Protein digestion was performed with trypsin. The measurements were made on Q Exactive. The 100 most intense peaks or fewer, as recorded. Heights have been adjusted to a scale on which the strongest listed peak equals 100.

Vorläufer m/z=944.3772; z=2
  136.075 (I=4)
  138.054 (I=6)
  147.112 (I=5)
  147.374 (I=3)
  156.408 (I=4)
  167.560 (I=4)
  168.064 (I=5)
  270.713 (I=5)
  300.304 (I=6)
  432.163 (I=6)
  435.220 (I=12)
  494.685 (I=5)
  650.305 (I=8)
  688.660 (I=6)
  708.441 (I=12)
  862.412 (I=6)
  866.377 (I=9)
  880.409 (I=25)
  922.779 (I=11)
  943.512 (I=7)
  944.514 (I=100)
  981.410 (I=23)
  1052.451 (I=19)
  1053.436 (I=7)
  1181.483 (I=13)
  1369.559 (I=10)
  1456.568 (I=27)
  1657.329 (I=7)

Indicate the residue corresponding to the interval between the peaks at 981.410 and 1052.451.
That is a gap of 71.041, so it matches alanine (A) (residue mass 71.037).

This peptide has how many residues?
The peptide is 19 residues long.

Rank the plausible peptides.
SDQTSGMEADSESQGSGSK, 99%

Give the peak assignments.
147.11 is y1+ | 432.16 is b4+ | 435.22 is y5+ | 650.31 is y7+ | 866.38 is y9+ | 981.41 is y10+ | 1052.45 is y11+ | 1181.48 is y12+ | 1369.56 is y14+ | 1456.57 is y15+

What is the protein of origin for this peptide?
Glycylpeptide N-tetradecanoyltransferase (MEDL_43, A0A8S3PP09), residues 89 to 107.

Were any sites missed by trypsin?
No, none.

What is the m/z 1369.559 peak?
The ion y14+ accounts for m/z 1369.559: the last 14 residues (GMEADSESQGSGSK), charge 1+.